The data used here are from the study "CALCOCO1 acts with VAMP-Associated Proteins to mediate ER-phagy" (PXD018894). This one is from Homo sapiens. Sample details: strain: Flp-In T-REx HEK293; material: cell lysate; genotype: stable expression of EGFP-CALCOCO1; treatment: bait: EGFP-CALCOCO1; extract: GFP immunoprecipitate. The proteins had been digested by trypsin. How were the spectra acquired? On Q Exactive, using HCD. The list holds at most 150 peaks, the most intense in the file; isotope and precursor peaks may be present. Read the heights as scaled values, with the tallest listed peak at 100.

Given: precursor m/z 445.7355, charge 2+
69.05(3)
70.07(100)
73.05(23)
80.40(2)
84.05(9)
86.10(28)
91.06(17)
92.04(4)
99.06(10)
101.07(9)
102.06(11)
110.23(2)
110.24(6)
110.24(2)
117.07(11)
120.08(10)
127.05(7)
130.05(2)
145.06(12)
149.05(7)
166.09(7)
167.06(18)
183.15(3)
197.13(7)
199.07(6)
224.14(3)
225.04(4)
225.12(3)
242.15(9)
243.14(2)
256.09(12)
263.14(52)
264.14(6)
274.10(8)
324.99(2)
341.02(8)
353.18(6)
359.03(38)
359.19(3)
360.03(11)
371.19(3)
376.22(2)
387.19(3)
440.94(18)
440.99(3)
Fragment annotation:
  166.09 y1 +F
  263.14 y2 +P
  376.22 y3 +L
  145.06 b2 +GS
  274.10 b3 +E
  387.19 b4 +L
  127.05 b2-H2O
  256.09 b3-H2O
  117.07 a2
  359.19 a4
  225.12 int EL-H2O
  242.15 int LQ
  243.14 int EL
  353.18 int ELQ-H2O
  371.19 int ELQ
  70.07 P immonium
  84.05 E-H2O immonium
  86.10 L/I immonium
  101.07 Q immonium
  102.06 E immonium
  120.08 F immonium
  264.14 y2 iso1
ID: GSELQLPF (near certain)
PTMs: none
Calculated monoisotopic mass: 889.4545 Da
Precursor error: +2.1 ppm
Backbone bonds with an ion: 6 of 7
Protein's organism: Homo sapiens
Observed mass: 889.456 Da
Cleavage: one end was not made by the enzyme